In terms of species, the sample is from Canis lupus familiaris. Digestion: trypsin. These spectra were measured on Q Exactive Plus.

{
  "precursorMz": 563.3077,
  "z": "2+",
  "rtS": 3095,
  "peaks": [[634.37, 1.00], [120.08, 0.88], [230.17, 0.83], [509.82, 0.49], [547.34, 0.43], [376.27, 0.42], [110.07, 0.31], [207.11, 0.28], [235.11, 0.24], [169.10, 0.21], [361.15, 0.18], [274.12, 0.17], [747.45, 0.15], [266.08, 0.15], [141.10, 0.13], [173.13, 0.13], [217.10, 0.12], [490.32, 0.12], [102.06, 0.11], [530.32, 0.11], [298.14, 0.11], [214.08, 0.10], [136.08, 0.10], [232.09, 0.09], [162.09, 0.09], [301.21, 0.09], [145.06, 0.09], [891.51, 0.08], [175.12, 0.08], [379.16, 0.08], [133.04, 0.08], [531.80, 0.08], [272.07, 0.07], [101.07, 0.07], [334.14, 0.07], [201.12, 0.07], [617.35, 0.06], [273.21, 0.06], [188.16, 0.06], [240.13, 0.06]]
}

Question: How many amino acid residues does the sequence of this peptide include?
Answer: 9 residues.

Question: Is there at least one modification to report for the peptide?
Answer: Yes. The peptide carries the following: a TMT 6/10/11-plex tag on K9.

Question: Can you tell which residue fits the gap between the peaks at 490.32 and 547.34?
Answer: It works out to 57.02, which fits glycine (G) (residue mass 57.02).

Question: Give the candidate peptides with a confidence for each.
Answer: FSGSISGNK[+229.1629]
Probability: 0.99

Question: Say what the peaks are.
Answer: 376.27 is y1; 490.32 is y2; 547.34 is y3; 634.37 is y4; 747.45 is y5; 891.51 is y7; 235.11 is b2; 379.16 is b4; 617.35 is y4-NH3; 217.10 is b2-H2O; 274.12 is b3-H2O; 361.15 is b4-H2O; 207.11 is a2; 145.06 is SG internal; 173.13 is SI-CO internal; 201.12 is SI internal; 214.08 is SGS-H2O internal; 232.09 is SGS internal; 120.08 is immonium F; 230.17 is whole tag

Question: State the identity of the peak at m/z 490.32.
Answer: It is y2 at m/z 490.32: the last 2 residues (NK), charge 1+.

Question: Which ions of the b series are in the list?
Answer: b2 and b4.

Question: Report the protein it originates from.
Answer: Ig-like domain-containing protein (A0A8I3Q8T5), residues 81 to 89 (not unique: other genes encoding it, 15).